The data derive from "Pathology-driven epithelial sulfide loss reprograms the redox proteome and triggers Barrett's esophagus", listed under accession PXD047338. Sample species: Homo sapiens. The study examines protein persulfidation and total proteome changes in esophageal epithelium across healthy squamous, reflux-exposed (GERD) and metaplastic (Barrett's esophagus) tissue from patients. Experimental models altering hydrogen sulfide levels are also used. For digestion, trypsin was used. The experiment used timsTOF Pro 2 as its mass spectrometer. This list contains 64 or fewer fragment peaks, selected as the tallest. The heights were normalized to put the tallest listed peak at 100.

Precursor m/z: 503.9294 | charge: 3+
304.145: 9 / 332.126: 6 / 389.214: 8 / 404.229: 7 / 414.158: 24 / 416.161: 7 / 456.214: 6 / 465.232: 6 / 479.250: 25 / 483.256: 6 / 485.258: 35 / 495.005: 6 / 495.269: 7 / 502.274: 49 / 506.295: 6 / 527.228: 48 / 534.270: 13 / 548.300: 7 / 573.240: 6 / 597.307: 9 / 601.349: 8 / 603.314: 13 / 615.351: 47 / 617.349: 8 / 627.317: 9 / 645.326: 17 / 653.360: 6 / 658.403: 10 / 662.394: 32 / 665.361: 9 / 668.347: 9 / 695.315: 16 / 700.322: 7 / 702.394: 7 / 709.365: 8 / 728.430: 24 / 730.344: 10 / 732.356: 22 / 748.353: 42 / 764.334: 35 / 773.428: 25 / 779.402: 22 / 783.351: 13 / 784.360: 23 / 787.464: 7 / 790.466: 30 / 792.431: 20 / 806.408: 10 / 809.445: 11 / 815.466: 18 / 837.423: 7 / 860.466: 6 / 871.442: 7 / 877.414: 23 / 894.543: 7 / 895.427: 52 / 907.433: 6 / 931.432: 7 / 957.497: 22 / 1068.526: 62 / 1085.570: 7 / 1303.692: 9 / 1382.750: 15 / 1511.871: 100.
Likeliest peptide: HEM(ox)LPASLIQAQR
Certainty: 99%
PTMs: oxidation on M3; Formula: C64H108N20O20S; Precursor error: -7.0 ppm; Intensity explained: 28%; Bonds covered: 6 of 12; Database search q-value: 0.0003; Source protein: 6-phosphogluconate dehydrogenase, decarboxylating (PGD, P52209); Position in protein: 435-447; Precursor neutral mass: 1508.766 Da; Order taken from the database: H1-L4, P5-A6, Q10-Q12
Fragment annotation:
| m/z | ion |
|---|---|
| 502.274 | y4 |
| 615.351 | y5 |
| 728.430 | y6 |
| 815.466 | y7 |
| 527.228 | b4 |
| 695.315 | b6 |
| 895.427 | b8 |
| 668.347 | b12^2 |
| 764.334 | b7-H2O |
| 877.414 | b8-H2O |